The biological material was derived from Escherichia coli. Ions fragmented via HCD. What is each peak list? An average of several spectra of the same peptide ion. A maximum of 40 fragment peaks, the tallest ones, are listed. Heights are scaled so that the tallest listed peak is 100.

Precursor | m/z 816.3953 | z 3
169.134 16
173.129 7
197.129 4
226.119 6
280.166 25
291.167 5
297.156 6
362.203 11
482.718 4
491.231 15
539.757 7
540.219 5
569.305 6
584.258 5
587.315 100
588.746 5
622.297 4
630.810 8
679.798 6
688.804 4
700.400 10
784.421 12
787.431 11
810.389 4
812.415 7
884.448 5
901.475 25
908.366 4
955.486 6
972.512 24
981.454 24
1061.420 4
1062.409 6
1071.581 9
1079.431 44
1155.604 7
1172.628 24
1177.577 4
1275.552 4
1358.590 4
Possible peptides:
  S(ph)QTVHFQGNPVTVANSIPQAGSK (55%)
  SQT(ph)VHFQGNPVTVANSIPQAGSK (45%)
Source protein: Thiol peroxidase (tpx, P0A862); Species: Escherichia coli
Interpreted peaks for the first candidate: y3+ (291.167) | y4+ (362.203) | y6+ (587.315) | y7+ (700.400) | y8+ (787.431) | y9+ (901.475) | y10+ (972.512) | y11+ (1071.581) | y12+ (1172.628) | b7+ (908.366) | b9+ (1079.431) | b9++ (540.219) | b10++ (588.746) | b11+ (1275.552) | b12++ (688.804) | y6-H2O+ (569.305) | y9-NH3+ (884.448) | y10-NH3+ (955.486) | y12-NH3+ (1155.604) | b9-H3PO4+ (981.454) | b9-H2O+ (1061.420) | b9-NH3+ (1062.409) | b9-H3PO4++ (491.231) | b10-H3PO4++ (539.757) | b11-H3PO4+ (1177.577) | b12-H2O+ (1358.590) | b12-H2O++ (679.798) | precursor-H2O+++ (810.389) | int. PV-CO (169.134) | int. PV (197.129) | int. PQ (226.119) | int. PQA (297.156)